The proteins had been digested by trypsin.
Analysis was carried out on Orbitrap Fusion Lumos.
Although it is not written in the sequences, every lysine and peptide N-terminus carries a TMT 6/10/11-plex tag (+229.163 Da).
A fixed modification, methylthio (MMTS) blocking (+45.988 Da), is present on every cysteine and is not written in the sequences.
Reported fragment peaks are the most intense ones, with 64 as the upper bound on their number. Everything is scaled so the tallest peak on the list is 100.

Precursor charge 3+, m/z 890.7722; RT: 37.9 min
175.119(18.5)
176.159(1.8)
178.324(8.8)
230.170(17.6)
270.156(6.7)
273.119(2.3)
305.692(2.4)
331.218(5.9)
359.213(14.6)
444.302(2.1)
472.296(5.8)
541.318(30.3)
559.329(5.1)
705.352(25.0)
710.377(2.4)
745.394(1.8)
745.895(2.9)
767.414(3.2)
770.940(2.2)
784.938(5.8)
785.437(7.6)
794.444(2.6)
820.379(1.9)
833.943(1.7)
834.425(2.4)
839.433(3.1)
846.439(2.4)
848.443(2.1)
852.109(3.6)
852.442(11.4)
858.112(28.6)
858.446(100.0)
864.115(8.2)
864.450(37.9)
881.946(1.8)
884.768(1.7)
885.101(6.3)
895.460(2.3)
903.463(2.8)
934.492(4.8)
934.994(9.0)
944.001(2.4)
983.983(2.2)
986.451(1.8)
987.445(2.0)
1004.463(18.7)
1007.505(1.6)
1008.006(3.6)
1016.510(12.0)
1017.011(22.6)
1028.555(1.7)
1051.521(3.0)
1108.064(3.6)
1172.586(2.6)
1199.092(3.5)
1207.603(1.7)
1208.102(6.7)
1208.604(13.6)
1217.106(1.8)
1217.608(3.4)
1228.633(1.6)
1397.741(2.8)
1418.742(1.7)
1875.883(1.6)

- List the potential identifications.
  ELS[+79.9663]PEQSTAGKPSDGSSALDR, probability 85% / ELSPEQS[+79.9663]TAGKPSDGSSALDR, probability 10%

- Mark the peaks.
  175.119 y1 | 230.170 whole tag | 273.119 y2-NH3 | 331.218 a1 | 359.213 b1 | 444.302 a2 | 472.296 b2 | 541.318 b3-H3PO4 | 705.352 y7 | 745.394 y13^2 | 745.895 y13^2 iso1 | 767.414 b5-H3PO4 | 784.938 b11-H3PO4^2 | 785.437 b11-H3PO4^2 iso1 | 820.379 y8 | 839.433 y15^2 | 858.112 p-H3PO4^3 | 884.768 p-H2O^3 | 885.101 p-NH3^3 | 903.463 y16^2 | 934.492 b14-H3PO4^2 | 934.994 b14-H3PO4^2 iso1 | 986.451 y10-H2O | 987.445 y10-NH3 | 1004.463 y10 | 1007.505 y18-H2O^2 | 1008.006 y18-NH3^2 | 1016.510 y18^2 | 1017.011 y18^2 iso1 | 1418.742 y12